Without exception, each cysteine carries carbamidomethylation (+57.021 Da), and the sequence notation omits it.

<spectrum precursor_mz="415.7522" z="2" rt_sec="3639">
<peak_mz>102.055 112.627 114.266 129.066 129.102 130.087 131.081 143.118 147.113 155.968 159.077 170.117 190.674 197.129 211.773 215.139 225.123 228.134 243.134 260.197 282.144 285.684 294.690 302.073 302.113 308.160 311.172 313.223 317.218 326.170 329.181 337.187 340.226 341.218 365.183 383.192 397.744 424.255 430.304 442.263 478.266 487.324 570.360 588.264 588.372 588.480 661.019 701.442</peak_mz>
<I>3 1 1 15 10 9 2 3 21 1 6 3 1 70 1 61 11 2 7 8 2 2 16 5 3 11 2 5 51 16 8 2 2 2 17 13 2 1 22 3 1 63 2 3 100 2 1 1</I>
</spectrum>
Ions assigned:
147.113  y1 +K
260.197  y2 +L
317.218  y3 +G
430.304  y4 +L
487.324  y5 +G
588.372  y6 +T
294.690  y6^2
243.134  b2 +EI
129.102  y1-18
130.087  y1-17
570.360  y6-18
285.684  y6-18^2
225.123  b2-18
326.170  b3-18
383.192  b4-18
102.055  a1
215.139  a2
131.081  int(TG-28)
159.077  int(TG)
228.134  int(GLG)
329.181  int(TGLG)
341.218  int(GLGL)
Match: EITGLGLK, high
Mods: none; Formula: C37H67N9O12; Calculated mass: 829.4909 Da; Precursor mass error: -1.3 ppm; Cleavages seen: 6 of 7; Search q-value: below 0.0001; Neutral mass: 829.490 Da

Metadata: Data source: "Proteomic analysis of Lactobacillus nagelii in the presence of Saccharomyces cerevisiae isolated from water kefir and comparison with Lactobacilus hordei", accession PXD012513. Conditions of this sample: organism: Liquorilactobacillus hordei; strain: TMW 1.1822; material: whole culture cells; treatment: none (single culture); time: 10 hour; medium: water kefir medium. The digest was prepared with trypsin. Instrument: Q Exactive HF; fragmentation: HCD.